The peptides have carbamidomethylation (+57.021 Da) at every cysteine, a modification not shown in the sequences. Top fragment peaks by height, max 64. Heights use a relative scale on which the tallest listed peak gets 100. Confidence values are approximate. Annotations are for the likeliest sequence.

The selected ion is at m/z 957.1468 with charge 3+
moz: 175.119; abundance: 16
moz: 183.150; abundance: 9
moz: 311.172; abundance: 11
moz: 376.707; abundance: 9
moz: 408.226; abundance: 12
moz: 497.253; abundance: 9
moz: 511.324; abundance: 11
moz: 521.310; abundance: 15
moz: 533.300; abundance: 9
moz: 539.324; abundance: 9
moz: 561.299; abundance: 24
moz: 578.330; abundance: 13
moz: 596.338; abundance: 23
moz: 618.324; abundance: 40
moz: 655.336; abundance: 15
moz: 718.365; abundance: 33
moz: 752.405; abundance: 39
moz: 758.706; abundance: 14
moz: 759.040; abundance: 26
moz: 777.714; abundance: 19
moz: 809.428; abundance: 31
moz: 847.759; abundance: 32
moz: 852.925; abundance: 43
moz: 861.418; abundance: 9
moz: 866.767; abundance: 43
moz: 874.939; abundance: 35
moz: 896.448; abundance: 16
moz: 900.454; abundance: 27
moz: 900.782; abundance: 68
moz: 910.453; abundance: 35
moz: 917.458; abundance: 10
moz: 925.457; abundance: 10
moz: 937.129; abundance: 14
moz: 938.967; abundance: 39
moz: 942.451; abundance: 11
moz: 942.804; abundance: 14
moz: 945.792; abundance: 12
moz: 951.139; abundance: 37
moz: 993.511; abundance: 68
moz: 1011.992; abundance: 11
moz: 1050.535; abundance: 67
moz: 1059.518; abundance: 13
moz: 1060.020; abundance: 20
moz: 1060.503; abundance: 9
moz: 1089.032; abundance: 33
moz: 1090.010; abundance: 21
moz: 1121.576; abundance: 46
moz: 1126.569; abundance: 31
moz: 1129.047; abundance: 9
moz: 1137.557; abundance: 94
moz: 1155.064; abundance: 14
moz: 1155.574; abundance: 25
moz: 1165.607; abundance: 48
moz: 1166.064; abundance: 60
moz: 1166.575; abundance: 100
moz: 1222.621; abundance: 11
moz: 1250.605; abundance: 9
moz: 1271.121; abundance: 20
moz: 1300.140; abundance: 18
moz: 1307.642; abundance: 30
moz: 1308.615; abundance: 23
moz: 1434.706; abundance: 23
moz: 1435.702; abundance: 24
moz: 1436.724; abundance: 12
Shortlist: unidentified

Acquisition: The sample comes from Mus musculus. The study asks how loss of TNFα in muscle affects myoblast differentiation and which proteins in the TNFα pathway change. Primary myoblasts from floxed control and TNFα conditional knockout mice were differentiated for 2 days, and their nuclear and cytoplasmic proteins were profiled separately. Recorded for this sample: material: primary myoblasts; genotype: floxed control (Tnf flox); time: 2 days differentiation; extract: nuclear protein fraction. For digestion, trypsin was used. MS/MS on Orbitrap Exploris 480, fragmentation by HCD.